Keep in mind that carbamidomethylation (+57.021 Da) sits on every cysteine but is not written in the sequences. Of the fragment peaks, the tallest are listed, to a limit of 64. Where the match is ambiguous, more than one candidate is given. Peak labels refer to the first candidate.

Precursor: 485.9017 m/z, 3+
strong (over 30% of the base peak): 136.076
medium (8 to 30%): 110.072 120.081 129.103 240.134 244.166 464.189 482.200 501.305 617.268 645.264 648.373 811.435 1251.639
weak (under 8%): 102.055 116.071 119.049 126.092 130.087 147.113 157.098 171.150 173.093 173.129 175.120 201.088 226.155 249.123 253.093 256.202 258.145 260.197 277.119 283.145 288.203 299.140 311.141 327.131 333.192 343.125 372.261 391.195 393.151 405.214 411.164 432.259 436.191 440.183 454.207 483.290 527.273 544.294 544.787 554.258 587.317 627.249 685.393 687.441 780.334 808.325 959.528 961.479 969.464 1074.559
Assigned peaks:
y1 +K 147.113
y2 +P 244.166
y3 +K 372.261
y4 +E 501.305
y5 +F 648.373
y6 +Y 811.435
b2 +HD 253.093
b4 +GT 411.164
b5 +A 482.200
b6 +Y 645.264
b7 +Y 808.325
y1-18 129.103
y1-17 130.087
y2-18 226.155
y4-18 483.290
b4-18 393.151
b5-18 464.189
b6-18 627.249
a5 454.207
a6 617.268
a7 780.334
int(TA) 173.093
int(EK-18) 240.134
int(FE-28) 249.123
int(EK) 258.145
int(FE) 277.119
int(YF-28) 283.145
int(YY-28) 299.140
int(YF) 311.141
int(YY) 327.131
int(FEK) 405.214
int(YFE) 440.183
immonium E 102.055
immonium H 110.072
immonium F 120.081
immonium Y 136.076
Putative peptide: HDGTAYYFEKPK
Conf.: 0.99
PTMs: none; Calculated mass: 1454.6830 Da; Precursor error: +0.2 ppm; Bond coverage: 9 of 11; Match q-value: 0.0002; Protein: Nascent polypeptide-associated complex subunit beta (Tb11.01.1465, Q383V9); Residues: 64-75; Species: Trypanosoma brucei; Measured neutral mass: 1454.683 Da

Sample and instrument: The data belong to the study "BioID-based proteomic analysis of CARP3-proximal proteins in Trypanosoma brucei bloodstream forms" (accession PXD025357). Sample organism: Trypanosoma brucei. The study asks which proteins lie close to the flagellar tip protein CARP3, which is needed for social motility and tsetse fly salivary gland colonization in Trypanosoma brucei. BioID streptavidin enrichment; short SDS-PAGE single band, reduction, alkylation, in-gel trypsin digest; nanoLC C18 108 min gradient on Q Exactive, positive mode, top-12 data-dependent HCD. Conditions of this sample: material: cells; time: bloodstream form. Digested with trypsin. The data come from Q Exactive. Charge deconvolution was applied to those fragments whose charge was readable.